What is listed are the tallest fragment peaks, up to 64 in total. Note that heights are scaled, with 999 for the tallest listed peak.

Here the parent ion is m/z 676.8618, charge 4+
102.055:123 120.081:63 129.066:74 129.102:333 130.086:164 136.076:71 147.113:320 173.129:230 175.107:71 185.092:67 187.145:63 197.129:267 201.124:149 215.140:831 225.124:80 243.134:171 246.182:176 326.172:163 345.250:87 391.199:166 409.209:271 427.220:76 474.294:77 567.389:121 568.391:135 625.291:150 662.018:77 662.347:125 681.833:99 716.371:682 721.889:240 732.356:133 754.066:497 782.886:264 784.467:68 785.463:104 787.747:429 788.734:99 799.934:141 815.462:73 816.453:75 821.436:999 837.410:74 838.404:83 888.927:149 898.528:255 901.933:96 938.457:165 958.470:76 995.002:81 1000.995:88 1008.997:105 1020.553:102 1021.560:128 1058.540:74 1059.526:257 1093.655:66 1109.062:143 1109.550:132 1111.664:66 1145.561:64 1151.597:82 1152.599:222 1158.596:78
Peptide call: EITTIYRNDGVAMRADPDVIEVVK
How sure: 90%
Mods: none | Calculated monoisotopic mass: 2703.3902 Da | Mass error: +10.3 ppm | Backbone bonds with an ion: 13 of 23 | Protein: Methyl-coenzyme M reductase subunit gamma (mcrG, Q6LWZ6) | Position in protein: 216-239 | Protein's organism: Methanococcus maripaludis | Precursor neutral mass: 2703.418 Da | Residues the ladder does not order: E1-I2, R7-D9, G10-V11, A12-D16, P17-V19
Fragment assignments: 147.11 (y1 +K) | 246.18 (y2 +V) | 345.25 (y3 +V) | 173.13 (y3 2+) | 474.29 (y4 +E) | 898.53 (y8) | 721.89 (y13 2+) | 799.93 (y15 2+ +GV) | 662.02 (y18 3+ +RND) | 716.37 (y19 3+ +Y) | 754.07 (y20 3+ +I) | 787.75 (y21 3+ +T) | 821.44 (y22 3+ +T) | 243.13 (b2 +EI) | 1059.53 (b19 2+) | 129.10 (y1-H2O) | 130.09 (y1-NH3) | 225.12 (b2-H2O) | 326.17 (b3-H2O) | 427.22 (b4-H2O) | 1145.56 (b10-H2O) | 102.06 (a1) | 215.14 (a2) | 136.08 (immonium Y) | 662.35 (y18 3+ isotope)

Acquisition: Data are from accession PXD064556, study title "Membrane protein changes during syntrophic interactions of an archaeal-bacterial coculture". Species in the dataset: Nitratidesulfovibrio vulgaris str. Hildenborough and Methanococcus maripaludis S2. The sample: treatment: monoculture; material: whole cells; medium: CCMA medium, anaerobic, 37 °C; time: stationary phase. Peptides were generated by digestion with trypsin. Run on Orbitrap Exploris 480, fragmented with HCD.